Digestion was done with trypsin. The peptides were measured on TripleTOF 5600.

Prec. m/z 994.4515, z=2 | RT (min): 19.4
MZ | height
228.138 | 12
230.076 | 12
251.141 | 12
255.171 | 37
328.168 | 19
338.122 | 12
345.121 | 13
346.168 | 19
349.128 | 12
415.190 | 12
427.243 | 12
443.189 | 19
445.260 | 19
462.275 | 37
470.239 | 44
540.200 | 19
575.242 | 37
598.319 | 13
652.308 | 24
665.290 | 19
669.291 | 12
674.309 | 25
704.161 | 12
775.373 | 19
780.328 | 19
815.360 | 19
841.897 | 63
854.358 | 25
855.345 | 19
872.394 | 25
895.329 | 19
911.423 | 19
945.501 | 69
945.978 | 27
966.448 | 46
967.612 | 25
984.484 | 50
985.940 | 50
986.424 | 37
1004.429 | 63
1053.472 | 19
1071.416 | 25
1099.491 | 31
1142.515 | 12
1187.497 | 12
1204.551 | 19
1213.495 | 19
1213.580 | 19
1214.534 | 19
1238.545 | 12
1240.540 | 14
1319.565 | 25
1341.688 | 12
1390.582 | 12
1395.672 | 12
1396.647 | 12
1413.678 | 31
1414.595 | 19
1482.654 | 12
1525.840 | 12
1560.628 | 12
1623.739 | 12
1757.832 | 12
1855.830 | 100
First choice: NLNQQADSIDNTVDNNVN
Conf.: very strong, 99%
Mods: none | Formula: C78H126N26O35 | Precursor error: +0.3 ppm | Share of listed intensity explained: 48% | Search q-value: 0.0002
Annotation: 1855.830 [b17]; 1004.429 [y9]; 985.940 [parent-17^2]; 984.484 [b9]; 966.448 [b9-18]; 470.239 [b4]; 575.242 [y5]; 986.424 [y9-18]; 1099.491 [b10]; 1413.678 [b13]; 674.309 [y6]; 854.358 [b8-17]; 1319.565 [y12]; 652.308 [b6-17]; 346.168 [y3]; 443.189 [y4-17]; 775.373 [y7]; 1204.551 [y11]; 228.138 [b2]; 230.076 [int. DN]; 1187.497 [y11-17]; 1390.582 [y13]; 1395.672 [b13-18]; 1396.647 [b13-17]